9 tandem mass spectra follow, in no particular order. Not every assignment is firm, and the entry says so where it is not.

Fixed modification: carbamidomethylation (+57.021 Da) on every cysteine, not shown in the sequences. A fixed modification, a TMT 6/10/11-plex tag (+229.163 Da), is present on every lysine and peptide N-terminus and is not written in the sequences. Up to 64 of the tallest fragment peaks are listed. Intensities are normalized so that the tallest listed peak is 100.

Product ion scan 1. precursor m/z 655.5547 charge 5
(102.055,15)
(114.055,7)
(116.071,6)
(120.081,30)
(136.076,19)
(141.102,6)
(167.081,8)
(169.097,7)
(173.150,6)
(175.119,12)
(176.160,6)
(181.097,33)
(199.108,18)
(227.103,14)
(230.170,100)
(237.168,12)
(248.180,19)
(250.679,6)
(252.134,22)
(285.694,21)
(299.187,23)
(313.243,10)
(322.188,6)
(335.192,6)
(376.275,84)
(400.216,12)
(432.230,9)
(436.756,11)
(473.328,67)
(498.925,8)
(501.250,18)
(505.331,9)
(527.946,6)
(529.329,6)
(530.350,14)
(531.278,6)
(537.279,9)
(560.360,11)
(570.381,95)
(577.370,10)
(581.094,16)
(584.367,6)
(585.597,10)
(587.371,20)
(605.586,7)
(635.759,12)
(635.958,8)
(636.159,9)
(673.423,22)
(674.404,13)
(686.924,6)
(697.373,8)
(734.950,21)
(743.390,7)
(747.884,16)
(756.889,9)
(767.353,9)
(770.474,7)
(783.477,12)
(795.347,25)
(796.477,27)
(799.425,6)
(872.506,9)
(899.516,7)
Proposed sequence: unassigned

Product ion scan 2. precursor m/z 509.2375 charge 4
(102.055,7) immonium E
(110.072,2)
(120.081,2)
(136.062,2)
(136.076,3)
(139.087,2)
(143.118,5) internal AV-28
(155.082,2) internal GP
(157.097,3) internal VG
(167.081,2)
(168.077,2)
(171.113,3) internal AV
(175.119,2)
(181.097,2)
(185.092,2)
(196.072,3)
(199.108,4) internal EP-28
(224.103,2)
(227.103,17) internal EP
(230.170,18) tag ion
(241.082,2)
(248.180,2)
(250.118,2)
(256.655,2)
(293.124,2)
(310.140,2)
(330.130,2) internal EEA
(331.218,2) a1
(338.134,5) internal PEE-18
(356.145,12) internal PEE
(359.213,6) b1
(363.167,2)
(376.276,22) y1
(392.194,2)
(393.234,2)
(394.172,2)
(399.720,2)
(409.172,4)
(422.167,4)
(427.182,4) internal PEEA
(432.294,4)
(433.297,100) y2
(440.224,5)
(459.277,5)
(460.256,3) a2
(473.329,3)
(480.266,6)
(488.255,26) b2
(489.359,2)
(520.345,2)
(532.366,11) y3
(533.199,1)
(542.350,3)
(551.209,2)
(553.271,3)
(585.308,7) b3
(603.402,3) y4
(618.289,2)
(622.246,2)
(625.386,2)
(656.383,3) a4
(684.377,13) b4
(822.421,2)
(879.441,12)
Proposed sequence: EEPVS(ph)S(ph)GPEEAVGK via the M+1 peak [99%]

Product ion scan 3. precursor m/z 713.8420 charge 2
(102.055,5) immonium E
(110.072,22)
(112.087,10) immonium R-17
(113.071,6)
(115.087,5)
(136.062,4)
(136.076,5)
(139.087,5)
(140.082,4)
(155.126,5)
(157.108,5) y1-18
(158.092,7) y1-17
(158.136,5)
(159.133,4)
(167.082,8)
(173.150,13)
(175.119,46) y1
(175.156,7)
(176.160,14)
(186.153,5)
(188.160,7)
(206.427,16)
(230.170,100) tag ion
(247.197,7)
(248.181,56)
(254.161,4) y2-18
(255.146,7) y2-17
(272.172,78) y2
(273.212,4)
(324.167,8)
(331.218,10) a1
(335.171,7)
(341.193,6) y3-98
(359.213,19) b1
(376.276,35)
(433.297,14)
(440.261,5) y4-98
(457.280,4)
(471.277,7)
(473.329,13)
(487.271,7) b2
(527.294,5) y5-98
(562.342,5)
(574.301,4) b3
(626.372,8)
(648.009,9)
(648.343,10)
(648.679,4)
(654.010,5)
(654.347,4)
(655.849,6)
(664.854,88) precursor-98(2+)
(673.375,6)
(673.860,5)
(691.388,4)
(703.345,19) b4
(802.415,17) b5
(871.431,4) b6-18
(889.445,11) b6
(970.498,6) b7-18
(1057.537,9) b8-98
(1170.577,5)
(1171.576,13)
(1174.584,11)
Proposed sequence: EQSEVSVS(ph)PR [99%]

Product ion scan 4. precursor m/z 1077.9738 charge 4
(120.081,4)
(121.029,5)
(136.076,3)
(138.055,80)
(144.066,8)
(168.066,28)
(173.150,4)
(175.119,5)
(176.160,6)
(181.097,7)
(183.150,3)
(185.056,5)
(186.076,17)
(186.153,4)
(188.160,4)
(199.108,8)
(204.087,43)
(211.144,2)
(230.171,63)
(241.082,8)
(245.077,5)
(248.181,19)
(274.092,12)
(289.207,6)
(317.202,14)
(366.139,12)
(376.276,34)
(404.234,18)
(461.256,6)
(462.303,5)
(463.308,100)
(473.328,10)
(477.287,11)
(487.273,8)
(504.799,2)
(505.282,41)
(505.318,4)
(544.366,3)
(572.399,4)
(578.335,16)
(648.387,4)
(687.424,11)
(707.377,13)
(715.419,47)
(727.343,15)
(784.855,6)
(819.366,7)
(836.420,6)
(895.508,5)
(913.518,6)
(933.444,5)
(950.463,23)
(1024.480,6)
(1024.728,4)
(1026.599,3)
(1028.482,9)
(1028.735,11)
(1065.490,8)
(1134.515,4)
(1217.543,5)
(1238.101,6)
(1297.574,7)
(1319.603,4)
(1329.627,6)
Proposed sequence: none found

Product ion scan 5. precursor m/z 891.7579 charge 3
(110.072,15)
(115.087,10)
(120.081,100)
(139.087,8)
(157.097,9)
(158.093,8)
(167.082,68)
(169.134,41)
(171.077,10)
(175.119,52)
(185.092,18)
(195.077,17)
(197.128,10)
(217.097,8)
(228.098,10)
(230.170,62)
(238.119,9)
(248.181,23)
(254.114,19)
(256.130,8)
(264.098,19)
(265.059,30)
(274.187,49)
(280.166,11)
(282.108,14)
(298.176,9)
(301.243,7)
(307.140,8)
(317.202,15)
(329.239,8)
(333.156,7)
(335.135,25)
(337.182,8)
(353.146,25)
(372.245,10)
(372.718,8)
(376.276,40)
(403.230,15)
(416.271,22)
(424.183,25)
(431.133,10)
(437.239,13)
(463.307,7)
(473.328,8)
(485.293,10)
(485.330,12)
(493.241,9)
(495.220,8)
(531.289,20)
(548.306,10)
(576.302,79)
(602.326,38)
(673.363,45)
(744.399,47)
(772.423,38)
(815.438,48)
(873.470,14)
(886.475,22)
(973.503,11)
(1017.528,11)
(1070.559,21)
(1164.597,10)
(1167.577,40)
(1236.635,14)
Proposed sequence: unknown

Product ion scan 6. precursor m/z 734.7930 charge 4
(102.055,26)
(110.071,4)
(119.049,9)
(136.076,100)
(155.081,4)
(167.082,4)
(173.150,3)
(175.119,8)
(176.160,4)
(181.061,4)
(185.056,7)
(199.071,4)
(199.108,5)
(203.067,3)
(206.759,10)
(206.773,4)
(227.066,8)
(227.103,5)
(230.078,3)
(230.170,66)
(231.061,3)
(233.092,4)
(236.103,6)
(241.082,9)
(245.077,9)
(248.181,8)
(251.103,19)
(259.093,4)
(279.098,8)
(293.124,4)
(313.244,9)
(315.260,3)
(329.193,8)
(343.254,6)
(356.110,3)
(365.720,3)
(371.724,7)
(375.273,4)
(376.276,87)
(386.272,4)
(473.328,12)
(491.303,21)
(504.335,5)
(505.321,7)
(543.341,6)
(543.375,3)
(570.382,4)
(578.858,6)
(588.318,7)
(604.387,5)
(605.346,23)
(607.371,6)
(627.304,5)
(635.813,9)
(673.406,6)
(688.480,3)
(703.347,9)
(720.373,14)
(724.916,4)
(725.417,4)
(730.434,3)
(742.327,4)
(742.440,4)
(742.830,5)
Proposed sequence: unknown

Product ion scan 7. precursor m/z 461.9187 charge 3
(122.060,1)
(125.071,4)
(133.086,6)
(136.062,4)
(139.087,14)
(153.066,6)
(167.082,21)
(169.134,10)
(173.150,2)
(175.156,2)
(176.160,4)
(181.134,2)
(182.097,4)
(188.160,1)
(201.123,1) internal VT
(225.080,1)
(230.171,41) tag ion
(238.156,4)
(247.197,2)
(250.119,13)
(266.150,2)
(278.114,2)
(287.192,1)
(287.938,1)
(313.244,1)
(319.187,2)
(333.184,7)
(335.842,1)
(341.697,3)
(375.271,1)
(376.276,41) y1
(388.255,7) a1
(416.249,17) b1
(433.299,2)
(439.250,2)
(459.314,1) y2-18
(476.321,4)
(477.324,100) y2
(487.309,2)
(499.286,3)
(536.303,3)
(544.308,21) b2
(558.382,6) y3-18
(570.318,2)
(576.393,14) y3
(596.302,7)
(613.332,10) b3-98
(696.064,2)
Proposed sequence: WQS(ph)PVTK [99%]

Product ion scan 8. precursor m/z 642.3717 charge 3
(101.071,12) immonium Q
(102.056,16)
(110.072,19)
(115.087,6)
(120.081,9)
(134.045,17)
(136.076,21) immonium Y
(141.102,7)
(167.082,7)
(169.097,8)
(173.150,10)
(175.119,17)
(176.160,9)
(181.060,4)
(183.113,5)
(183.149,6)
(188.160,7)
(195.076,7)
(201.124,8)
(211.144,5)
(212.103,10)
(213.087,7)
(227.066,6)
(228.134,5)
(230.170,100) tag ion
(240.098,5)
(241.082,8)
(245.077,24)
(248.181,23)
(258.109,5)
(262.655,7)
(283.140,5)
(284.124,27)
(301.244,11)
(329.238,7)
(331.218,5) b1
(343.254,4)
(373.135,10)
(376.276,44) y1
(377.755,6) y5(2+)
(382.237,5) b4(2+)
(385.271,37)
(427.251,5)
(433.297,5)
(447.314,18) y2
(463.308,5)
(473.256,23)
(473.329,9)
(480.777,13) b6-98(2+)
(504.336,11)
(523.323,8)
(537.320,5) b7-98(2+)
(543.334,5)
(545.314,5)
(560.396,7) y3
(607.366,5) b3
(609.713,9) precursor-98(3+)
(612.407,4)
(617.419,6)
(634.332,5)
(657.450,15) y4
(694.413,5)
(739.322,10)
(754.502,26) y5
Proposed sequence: TLYRQS(ph)LPPLAK [99%]

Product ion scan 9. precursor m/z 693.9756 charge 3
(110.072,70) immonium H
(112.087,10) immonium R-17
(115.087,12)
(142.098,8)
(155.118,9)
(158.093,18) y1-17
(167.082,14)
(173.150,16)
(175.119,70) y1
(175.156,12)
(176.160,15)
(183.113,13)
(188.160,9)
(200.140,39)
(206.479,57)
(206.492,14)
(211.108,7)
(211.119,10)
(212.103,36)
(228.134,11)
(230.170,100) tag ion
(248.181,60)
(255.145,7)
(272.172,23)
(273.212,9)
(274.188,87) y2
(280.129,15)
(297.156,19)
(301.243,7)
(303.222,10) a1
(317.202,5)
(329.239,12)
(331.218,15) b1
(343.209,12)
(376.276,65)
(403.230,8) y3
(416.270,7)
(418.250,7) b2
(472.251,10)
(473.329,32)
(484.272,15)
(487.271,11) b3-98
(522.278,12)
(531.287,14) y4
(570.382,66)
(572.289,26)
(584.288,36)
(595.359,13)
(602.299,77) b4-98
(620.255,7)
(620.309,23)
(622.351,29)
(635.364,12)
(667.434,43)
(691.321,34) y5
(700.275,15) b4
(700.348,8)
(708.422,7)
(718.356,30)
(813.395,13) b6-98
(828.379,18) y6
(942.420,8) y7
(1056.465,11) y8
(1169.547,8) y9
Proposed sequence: TSS(ph)DPNLNNHCQEVR [90%]; alternatively TS(ph)SDPNLNNHCQEVR [5%]
The doubt is over which residue is modified.

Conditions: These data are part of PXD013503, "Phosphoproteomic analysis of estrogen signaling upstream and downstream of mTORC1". Material from Homo sapiens was analysed. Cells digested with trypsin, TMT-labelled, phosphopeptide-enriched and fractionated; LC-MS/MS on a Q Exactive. Mass spectrometer: Q Exactive.